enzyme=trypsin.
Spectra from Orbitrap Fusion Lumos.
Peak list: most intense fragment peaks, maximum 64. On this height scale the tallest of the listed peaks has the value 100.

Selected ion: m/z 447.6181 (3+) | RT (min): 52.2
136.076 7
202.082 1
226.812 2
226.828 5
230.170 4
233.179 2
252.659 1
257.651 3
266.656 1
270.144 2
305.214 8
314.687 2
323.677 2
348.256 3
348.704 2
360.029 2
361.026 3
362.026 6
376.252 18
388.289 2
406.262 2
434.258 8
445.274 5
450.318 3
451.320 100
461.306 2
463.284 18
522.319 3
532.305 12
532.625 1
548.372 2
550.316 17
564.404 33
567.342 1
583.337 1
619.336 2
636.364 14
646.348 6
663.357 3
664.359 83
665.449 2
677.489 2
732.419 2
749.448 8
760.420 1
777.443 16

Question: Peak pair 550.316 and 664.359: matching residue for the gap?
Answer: Measured gap 114.043 versus residue mass 114.043: a match to asparagine (N).

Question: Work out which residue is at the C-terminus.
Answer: The residue is lysine (K).

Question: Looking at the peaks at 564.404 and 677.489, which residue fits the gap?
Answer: The gap comes to 113.085. The residue that fits is leucine or isoleucine (L/I), residue mass 113.084.

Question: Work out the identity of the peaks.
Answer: {"y1": 451.320, "y2": 564.404, "y3": 677.489, "b1": 376.252, "b2": 463.284, "b3": 550.316, "b4": 664.359, "b5": 777.443, "b2-H2O": 445.274, "b3-H2O": 532.305, "b4-H2O": 646.348, "b5-NH3": 760.420, "a1": 348.256, "a3": 522.319, "a4": 636.364, "a5": 749.448, "internal-SN": 202.082, "cleaved tag": 305.214}

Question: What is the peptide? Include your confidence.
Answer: (tmtpro)-ASSNLIK(tmtpro) (fairly confident)

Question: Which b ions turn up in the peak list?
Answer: b1, b2, b3, b4 and b5.